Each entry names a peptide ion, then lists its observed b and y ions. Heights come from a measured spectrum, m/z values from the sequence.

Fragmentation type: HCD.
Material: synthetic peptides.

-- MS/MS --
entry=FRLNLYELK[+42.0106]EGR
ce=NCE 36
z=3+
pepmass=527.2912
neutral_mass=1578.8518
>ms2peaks
175.119; 6 (y_1)
232.140; 20 (y_2)
266.148; 6 (y_4++)
304.177; 3 (b_2)
322.698; 5 (b_5++)
361.183; 29 (y_3)
417.261; 2 (b_3)
531.289; 79 (y_4)
644.373; 100 (y_5)
773.415; 50 (y_6)
807.451; 16 (b_6)
936.479; 32 (y_7)
1049.563; 2 (y_8)

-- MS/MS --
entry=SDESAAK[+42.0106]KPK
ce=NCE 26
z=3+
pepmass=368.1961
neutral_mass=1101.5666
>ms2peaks
147.113; 12 (y_1)
203.066; 64 (b_2)
244.166; 55 (y_2)
271.687; 7 (y_4++)
307.205; 34 (y_5++)
332.109; 18 (b_3)
342.724; 47 (y_6++)
372.261; 43 (y_3)
386.240; 100 (y_7++)
419.141; 4 (b_4)
450.761; 63 (y_8++)
490.178; 2 (b_5)
508.275; 85 (y_9++)
542.366; 58 (y_4)
613.403; 83 (y_5)
684.440; 47 (y_6)
771.472; 45 (y_7)

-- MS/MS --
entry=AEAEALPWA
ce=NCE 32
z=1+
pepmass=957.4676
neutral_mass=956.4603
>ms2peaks
201.087; 33 (b_2)
272.124; 56 (b_3)
276.134; 30 (y_2)
373.187; 100 (y_3)
401.167; 20 (b_4)
472.204; 24 (b_5)
486.271; 10 (y_4)
585.288; 5 (b_6)
682.341; 1 (b_7)

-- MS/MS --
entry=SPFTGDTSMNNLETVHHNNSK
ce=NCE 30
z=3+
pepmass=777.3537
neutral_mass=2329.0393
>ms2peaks
147.113; 3 (y_1)
185.092; 54 (b_2)
234.145; 5 (y_2)
332.160; 28 (b_3)
348.188; 5 (y_3)
368.678; 13 (y_6++)
433.208; 16 (b_4)
462.231; 23 (y_4)
589.799; 3 (y_10++)
599.290; 67 (y_5)
605.257; 5 (b_6)
703.842; 13 (y_12++)
706.304; 5 (b_7)
736.349; 51 (y_6)
769.362; 11 (y_13++)
812.878; 18 (y_14++)
835.417; 13 (y_7)
863.402; 41 (y_15++)
920.916; 15 (y_16++)
936.465; 38 (y_8)
949.427; 79 (y_17++)
991.937; 16 (b_18++)
999.950; 100 (y_18++)
1065.507; 39 (y_9)
1073.484; 41 (y_19++)
1178.591; 5 (y_10)
1292.634; 5 (y_11)
1406.677; 5 (y_12)

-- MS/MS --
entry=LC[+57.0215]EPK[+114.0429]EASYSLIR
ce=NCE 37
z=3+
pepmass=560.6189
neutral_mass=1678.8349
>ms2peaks
175.119; 41 (y_1)
274.122; 50 (b_2)
288.203; 15 (y_2)
401.287; 19 (y_3)
403.165; 25 (b_3)
488.319; 88 (y_4)
500.217; 3 (b_4)
590.820; 5 (y_9++)
639.346; 71 (y_10++)
651.382; 57 (y_5)
738.414; 100 (y_6)
742.355; 2 (b_5)
809.452; 82 (y_7)
871.398; 2 (b_6)
938.494; 65 (y_8)
1180.632; 12 (y_9)
1277.685; 13 (y_10)

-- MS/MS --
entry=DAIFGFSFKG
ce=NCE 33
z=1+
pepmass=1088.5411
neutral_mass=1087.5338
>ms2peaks
187.071; 22 (b_2)
204.134; 64 (y_2)
300.155; 100 (b_3)
351.203; 36 (y_3)
438.235; 71 (y_4)
447.224; 22 (b_4)
504.245; 57 (b_5)
585.303; 36 (y_5)
642.325; 65 (y_6)
651.314; 22 (b_6)
738.346; 16 (b_7)
789.393; 66 (y_7)
885.414; 2 (b_8)
902.477; 13 (y_8)
973.514; 11 (y_9)

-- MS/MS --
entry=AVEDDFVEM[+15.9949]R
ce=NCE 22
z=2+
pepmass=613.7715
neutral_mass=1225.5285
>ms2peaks
171.113; 94 (b_2)
175.119; 8 (y_1)
300.155; 18 (b_3)
322.154; 15 (y_2)
349.171; 2 (y_5++)
406.684; 1 (y_6++)
415.182; 11 (b_4)
451.197; 61 (y_3)
528.719; 47 (y_8++)
530.209; 12 (b_5)
550.265; 44 (y_4)
578.253; 14 (y_9++)
677.278; 12 (b_6)
697.334; 27 (y_5)
776.346; 8 (b_7)
812.361; 24 (y_6)
905.389; 2 (b_8)
927.388; 57 (y_7)
1052.424; 1 (b_9)
1056.430; 100 (y_8)

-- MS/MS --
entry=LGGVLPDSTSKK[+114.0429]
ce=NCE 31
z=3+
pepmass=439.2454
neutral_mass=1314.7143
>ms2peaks
171.113; 31 (b_2)
228.134; 34 (b_3)
261.156; 17 (y_1)
327.203; 60 (b_4)
332.685; 1 (y_5++)
389.251; 14 (y_2)
438.725; 100 (y_7++)
440.287; 24 (b_5)
476.283; 29 (y_3)
495.267; 21 (y_8++)
544.801; 3 (y_9++)
573.312; 2 (y_10++)
577.330; 20 (y_4)
652.366; 3 (b_7)
664.362; 45 (y_5)
779.389; 43 (y_6)
876.442; 98 (y_7)
989.526; 4 (y_8)
1088.595; 3 (y_9)

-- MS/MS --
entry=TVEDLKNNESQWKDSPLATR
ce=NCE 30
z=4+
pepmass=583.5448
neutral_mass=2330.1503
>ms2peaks
175.119; 12 (y_1)
201.123; 77 (b_2)
276.167; 12 (y_2)
279.174; 31 (y_5++)
322.690; 6 (y_6++)
330.166; 6 (b_3)
347.204; 44 (y_3)
430.226; 2 (y_11+++)
444.251; 3 (y_8++)
445.193; 14 (b_4)
460.288; 30 (y_4)
537.291; 3 (y_9++)
557.341; 87 (y_5)
591.967; 7 (y_15+++)
601.320; 3 (y_10++)
629.662; 10 (y_16+++)
644.373; 57 (y_6)
662.325; 4 (b_17+++)
668.004; 9 (y_17+++)
686.004; 4 (b_18+++)
709.357; 3 (y_12++)
711.019; 44 (y_18+++)
744.041; 6 (y_19+++)
759.400; 100 (y_7)
766.379; 9 (y_13++)
800.415; 4 (b_7)
823.400; 12 (y_14++)
887.448; 12 (y_15++)
943.990; 4 (y_16++)

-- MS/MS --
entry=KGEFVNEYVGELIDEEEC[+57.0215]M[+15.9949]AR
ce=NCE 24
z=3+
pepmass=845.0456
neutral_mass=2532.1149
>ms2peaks
175.119; 12 (y_1)
246.156; 11 (y_2)
315.166; 1 (b_3)
393.191; 10 (y_3)
402.698; 1 (b_7++)
462.235; 2 (b_4)
470.679; 2 (y_7++)
484.230; 4 (b_8++)
528.192; 4 (y_8++)
533.764; 6 (b_9++)
553.222; 26 (y_4)
561.303; 9 (b_5)
562.275; 6 (b_10++)
584.734; 15 (y_9++)
626.796; 45 (b_11++)
641.276; 8 (y_10++)
682.265; 32 (y_5)
683.338; 27 (b_12++)
705.797; 1 (y_11++)
734.308; 3 (y_12++)
739.880; 7 (b_13++)
783.842; 2 (y_13++)
797.393; 7 (b_14++)
804.389; 14 (b_7)
811.307; 31 (y_6)
861.915; 3 (b_15++)
926.436; 1 (b_16++)
940.350; 28 (y_7)
967.452; 21 (b_8)
1055.377; 100 (y_8)
1066.520; 33 (b_9)
1123.542; 10 (b_10)
1168.461; 33 (y_9)
1252.584; 58 (b_11)
1281.545; 6 (y_10)
1365.668; 35 (b_12)
1467.609; 6 (y_12)
1478.753; 8 (b_13)
1593.780; 3 (b_14)
1722.822; 1 (b_15)

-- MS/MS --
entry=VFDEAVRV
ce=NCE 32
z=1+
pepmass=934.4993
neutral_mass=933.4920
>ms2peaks
247.144; 4 (b_2)
274.187; 5 (y_2)
362.171; 8 (b_3)
373.256; 2 (y_3)
444.293; 15 (y_4)
491.214; 7 (b_4)
562.251; 16 (b_5)
573.336; 52 (y_5)
661.319; 3 (b_6)
688.362; 4 (y_6)
817.420; 10 (b_7)
835.431; 100 (y_7)

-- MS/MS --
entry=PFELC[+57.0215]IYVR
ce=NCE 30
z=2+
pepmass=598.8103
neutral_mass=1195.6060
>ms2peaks
175.119; 19 (y_1)
245.128; 42 (b_2)
274.187; 4 (y_2)
374.171; 45 (b_3)
437.251; 28 (y_3)
487.255; 7 (b_4)
550.335; 30 (y_4)
647.286; 6 (b_5)
710.365; 59 (y_5)
823.449; 49 (y_6)
952.492; 100 (y_7)
1099.560; 70 (y_8)

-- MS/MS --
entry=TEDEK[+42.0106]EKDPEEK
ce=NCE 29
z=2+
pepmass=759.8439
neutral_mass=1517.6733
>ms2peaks
147.113; 11 (y_1)
231.098; 8 (b_2)
276.155; 26 (y_2)
346.124; 10 (b_3)
502.251; 100 (y_4)
587.285; 10 (y_9++)
617.278; 11 (y_5)
644.799; 29 (y_10++)
709.320; 4 (y_11++)
745.373; 5 (y_6)
874.415; 14 (y_7)
1017.437; 77 (b_8)
1044.521; 11 (y_8)
1243.532; 11 (b_10)
1288.590; 16 (y_10)
1372.575; 6 (b_11)

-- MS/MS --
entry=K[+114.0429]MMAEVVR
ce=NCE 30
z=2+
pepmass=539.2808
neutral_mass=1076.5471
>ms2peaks
175.119; 9 (y_1)
274.187; 5 (y_2)
373.256; 8 (y_3)
374.186; 12 (b_2)
502.298; 10 (y_4)
505.226; 11 (b_3)
573.336; 31 (y_5)
576.263; 2 (b_4)
704.376; 100 (y_6)
804.374; 2 (b_6)
835.416; 36 (y_7)
903.443; 2 (b_7)